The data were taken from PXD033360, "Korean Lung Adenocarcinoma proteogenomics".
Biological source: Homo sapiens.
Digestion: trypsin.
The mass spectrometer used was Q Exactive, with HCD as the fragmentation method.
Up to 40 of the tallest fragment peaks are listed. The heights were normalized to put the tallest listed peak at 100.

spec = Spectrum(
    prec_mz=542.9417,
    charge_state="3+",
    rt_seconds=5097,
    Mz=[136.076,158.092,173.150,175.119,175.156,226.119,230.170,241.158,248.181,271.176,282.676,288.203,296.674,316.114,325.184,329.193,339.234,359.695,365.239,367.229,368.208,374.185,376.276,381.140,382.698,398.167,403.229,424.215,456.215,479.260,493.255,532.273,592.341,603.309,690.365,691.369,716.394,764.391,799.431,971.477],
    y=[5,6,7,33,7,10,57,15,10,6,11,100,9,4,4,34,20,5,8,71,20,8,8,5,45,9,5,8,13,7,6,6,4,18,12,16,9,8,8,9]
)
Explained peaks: y(1) at 175.119; y(2) at 288.203; y(3) at 403.229; y(4) at 532.273; y(5) at 603.309; y(6) at 716.394; b(1) at 367.229; b(3) at 592.341; b(3)^2 at 296.674; b(4)^2 at 325.184; b(5) at 764.391; b(5)^2 at 382.698; b(6)^2 at 456.215; y(1)-NH3 at 158.092; y(2)-NH3 at 271.176; y(7)-CH4SO at 799.431; y(9)-CH4SO at 971.477; b(5)-NH3^2 at 374.185; a(1) at 339.234; PQ internal at 226.119; AED internal at 316.114; PQGD internal at 398.167; cleaved tag at 230.170
Putative peptide: [TMT6plex]-HPQGDM[Oxidation]IAEDIR
Est. probability: 0.99
Precursor error: -0.1 ppm
Intensity explained: 72%
Bond coverage: 10 of 11
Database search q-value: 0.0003
Observed mass: 1625.803 Da
Order not fixed by the main ion series: P2-Q3